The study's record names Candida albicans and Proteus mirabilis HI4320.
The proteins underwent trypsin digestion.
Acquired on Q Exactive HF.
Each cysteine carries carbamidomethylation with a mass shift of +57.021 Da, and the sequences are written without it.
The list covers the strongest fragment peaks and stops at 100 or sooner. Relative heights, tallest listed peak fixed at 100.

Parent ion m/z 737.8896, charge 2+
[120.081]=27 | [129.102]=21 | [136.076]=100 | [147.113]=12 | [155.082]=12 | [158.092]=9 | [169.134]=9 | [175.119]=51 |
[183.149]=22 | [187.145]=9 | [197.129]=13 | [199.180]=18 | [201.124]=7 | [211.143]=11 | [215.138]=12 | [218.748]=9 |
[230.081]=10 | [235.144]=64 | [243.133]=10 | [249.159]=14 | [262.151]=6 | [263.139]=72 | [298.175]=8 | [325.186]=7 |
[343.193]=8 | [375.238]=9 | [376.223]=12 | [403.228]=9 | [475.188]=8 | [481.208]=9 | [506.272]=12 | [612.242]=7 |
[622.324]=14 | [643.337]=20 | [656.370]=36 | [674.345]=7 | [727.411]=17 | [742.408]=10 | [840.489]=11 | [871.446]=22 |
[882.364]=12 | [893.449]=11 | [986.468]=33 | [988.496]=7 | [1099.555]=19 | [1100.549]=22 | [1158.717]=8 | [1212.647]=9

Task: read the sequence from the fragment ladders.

Precursor at m/z 737.8896 and 2+, hence neutral mass 1473.765 Da.

The y series is read from the C-terminus and starts from water plus a proton (19.018):
y1 175.119: +156.101 = R
y2 262.151: +87.032 = S
y3 375.238: +113.087 = L/I
y4 506.272: +131.034 = M
y5 643.337: +137.065 = H
y6 742.408: +99.071 = V
y7 871.446: +129.038 = E
y8 986.468: +115.022 = D
y9 1099.555: +113.087 = L/I
y10 1212.647: +113.092 = L/I
Last y ion to whole peptide (MH+): 262.12 = tentatively V + Y, order unknown

For the b series, read from the N-terminus and start from a proton (1.007):
b2 263.139: +262.132 = tentatively V + Y, order unknown
b3 376.223: +113.084 = L/I
b 1100.549: +724.326 = an unread stretch
Subtract the last b ion from the whole peptide (MH+, less water): 356.21 = an unread stretch

Result: [262.132 Da]LLDEVHMLSR, incomplete where a mass is shown. Mass does not tell L from I, so L stands for either.

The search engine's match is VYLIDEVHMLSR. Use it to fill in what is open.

262.132 = VY (calculated 262.132)
Whole peptide: calculated 1473.765 Da, measured 1473.765.

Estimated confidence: 99%
Explained peaks: 136.076 imm. Y, 158.092 y1-NH3, 175.119 y1, 201.124 int. LS, 235.144 a2, 262.151 y2, 263.139 b2, 375.238 y3, 376.223 b3, 481.208 int. DEVH, 506.272 y4, 643.337 y5, 742.408 y6, 871.446 y7, 986.468 y8, 1099.555 y9, 1100.549 b9, 1212.647 y10